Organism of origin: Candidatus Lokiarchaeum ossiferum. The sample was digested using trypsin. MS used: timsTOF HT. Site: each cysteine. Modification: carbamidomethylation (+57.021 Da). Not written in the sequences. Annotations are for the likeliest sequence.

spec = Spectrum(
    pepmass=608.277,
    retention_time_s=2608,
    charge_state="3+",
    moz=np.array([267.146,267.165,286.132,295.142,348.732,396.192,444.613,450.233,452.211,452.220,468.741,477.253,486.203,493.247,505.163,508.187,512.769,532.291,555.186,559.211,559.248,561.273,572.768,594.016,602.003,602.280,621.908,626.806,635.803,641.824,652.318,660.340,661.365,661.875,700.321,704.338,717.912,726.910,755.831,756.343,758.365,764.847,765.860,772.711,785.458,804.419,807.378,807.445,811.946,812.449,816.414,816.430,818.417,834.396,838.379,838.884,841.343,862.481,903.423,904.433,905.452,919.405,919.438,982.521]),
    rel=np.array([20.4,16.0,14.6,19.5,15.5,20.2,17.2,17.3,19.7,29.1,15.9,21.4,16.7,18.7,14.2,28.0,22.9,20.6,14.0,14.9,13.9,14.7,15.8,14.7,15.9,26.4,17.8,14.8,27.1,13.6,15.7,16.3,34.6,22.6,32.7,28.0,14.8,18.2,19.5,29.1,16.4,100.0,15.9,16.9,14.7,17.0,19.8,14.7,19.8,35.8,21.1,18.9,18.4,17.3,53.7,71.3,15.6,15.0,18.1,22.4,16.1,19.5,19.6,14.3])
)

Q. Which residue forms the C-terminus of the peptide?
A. K, that is, lysine.

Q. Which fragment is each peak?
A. 532.29 -> y4, 660.34 -> y6 +GA, 816.43 -> y8 +GV, 477.25 -> y9²⁺ +H, 512.77 -> y10²⁺ +A, 635.80 -> y12²⁺ +MD, 700.32 -> y13²⁺ +E, 764.85 -> y14²⁺ +E, 838.38 -> y15²⁺ +F, 295.14 -> b2 +FF, 468.74 -> y9-NH3²⁺, 561.27 -> y11-H2O²⁺, 626.81 -> y12-H2O²⁺, 755.83 -> y14-H2O²⁺, 756.34 -> y14-NH3²⁺, 267.15 -> a2, 396.19 -> a3, 602.28 -> prec-H2O³⁺, 505.16 -> internal-EEMD, 838.88 -> y15²⁺ M+1

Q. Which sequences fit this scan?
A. FFEEMDAHGVGAAWQK
Reliability: high, 99%

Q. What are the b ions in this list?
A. b2.

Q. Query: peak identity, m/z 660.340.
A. Ion y6 is the peak at m/z 660.340: the last 6 residues (GAAWQK), charge 1+.